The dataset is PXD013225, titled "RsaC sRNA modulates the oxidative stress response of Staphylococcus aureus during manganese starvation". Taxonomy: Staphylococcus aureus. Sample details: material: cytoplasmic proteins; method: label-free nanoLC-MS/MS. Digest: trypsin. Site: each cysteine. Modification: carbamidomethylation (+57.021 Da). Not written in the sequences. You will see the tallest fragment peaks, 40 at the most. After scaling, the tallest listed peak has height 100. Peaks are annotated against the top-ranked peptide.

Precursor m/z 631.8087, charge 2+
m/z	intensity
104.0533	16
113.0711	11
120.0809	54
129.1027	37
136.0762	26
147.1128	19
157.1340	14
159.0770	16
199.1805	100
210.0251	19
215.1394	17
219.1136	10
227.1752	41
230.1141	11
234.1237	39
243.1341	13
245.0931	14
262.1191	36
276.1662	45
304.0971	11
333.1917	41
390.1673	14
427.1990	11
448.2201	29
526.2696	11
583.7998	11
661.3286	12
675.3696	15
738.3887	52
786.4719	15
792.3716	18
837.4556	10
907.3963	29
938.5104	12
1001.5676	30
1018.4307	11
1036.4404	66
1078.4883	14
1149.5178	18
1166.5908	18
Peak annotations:
| m/z | ion |
|---|---|
| 104.0533 | imm M |
| 129.1027 | y1-H2O |
| 147.1128 | y1 |
| 199.1805 | a2 |
| 215.1394 | LE-CO internal |
| 227.1752 | b2 |
| 243.1341 | LE internal |
| 333.1917 | y2 |
| 448.2201 | y3 |
| 661.3286 | y5 |
| 792.3716 | y6 |
| 907.3963 | y7 |
| 1018.4307 | y8-H2O |
| 1036.4404 | y8 |
| 1149.5178 | y9 |
Peptide call: ILEDMNVDWK (confidence 99%)
Molecular formula: C56H87N13O18S; Precursor error: +1.2 ppm; Bonds covered: 8 of 9; Order not shown by the fragments: N6-V7